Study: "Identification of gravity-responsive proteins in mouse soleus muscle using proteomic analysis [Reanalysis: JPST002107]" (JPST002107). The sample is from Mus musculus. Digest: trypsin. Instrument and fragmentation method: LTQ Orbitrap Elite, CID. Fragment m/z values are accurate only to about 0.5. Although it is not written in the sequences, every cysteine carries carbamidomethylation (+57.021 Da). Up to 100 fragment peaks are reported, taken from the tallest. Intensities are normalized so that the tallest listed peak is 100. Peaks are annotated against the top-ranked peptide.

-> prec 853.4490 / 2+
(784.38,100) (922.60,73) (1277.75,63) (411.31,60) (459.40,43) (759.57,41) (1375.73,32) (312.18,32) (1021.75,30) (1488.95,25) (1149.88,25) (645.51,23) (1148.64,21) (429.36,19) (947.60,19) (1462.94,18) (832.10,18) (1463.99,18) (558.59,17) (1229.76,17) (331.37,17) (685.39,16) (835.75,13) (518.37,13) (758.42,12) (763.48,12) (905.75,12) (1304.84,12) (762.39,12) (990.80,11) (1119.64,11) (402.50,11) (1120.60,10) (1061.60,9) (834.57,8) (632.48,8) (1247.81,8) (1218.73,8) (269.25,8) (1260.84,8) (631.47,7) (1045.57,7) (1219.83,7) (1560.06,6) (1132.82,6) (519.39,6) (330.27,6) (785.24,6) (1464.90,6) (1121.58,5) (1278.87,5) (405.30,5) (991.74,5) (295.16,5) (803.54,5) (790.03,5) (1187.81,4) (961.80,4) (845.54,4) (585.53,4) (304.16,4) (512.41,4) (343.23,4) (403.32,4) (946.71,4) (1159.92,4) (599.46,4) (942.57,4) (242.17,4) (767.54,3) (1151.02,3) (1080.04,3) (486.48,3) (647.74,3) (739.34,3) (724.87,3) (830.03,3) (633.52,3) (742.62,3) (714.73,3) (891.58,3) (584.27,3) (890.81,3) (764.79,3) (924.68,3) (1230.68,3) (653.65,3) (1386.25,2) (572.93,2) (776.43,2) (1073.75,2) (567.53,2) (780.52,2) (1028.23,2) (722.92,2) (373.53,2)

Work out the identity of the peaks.
y3 +LAK at 331.37; y4 +A at 402.50; y5 +G at 459.40; y6 +V at 558.59; y7 +S at 645.51; y8 +N at 759.57; y9 +Y at 922.60; y10 +V at 1021.75; y11 +Q at 1149.88; y12 +Q at 1277.75; y15++ +QTV at 803.54; b3 +(+43.01)-GQT at 330.27; b4 +V at 429.36; b6 +QQ at 685.39; b7 +V at 784.38; b8 +Y at 947.60; b9 +N at 1061.60; b10 +S at 1148.64; b11 +V at 1247.81; b12 +G at 1304.84; b13 +A at 1375.73; b14 +L at 1488.95; y8-NH3 at 742.62; y12-NH3 at 1260.84; b3-H2O at 312.18; b4-H2O at 411.31; b7-NH3 at 767.54; b11-H2O at 1229.76; y4 M+1 at 403.32; b7 M+1 at 785.24; y11 M+1 at 1151.02; y12 M+1 at 1278.87

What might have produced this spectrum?
(+43.01)-GQTVQQVYNSVGALAK (very likely)

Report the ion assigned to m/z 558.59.
For m/z 558.59, the assignment is y6: the last 6 residues (VGALAK), charge 1+.

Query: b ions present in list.
b3, b4, b6, b7, b8, b9, b10, b11, b12, b13 and b14.